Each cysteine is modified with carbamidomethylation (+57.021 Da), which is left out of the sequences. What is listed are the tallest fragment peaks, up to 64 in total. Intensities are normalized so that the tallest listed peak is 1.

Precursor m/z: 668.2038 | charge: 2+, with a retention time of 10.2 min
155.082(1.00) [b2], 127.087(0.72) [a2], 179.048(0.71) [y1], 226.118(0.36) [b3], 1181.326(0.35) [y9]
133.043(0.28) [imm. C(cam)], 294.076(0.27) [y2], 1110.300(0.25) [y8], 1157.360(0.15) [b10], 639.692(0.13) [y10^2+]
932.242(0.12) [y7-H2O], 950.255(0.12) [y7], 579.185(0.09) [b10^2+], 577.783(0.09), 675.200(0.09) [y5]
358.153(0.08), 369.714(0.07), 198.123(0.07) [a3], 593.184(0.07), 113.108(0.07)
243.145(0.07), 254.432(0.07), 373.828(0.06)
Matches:
1. GPACCDHEDDC, probability 0.99
PTMs: only the fixed ones
Monoisotopic mass: 1334.3962 Da
Error: -2.3 ppm
Matched intensity: 89%
Backbone bonds with an ion: 7 of 10
Protein match: Protein KPLCE (KPLCE, Q5T750)
Residues: 238-248
Taxon: Homo sapiens

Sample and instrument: The biological source of the sample is Homo sapiens. Experimental condition: material: peripheral blood mononuclear cell nuclear extract; treatment: none (nuclear proteome); extract: nuclear extract, FASP digest; method: label-free, SAX fractionation; fraction: SAX pH 4. Dissociation method: HCD.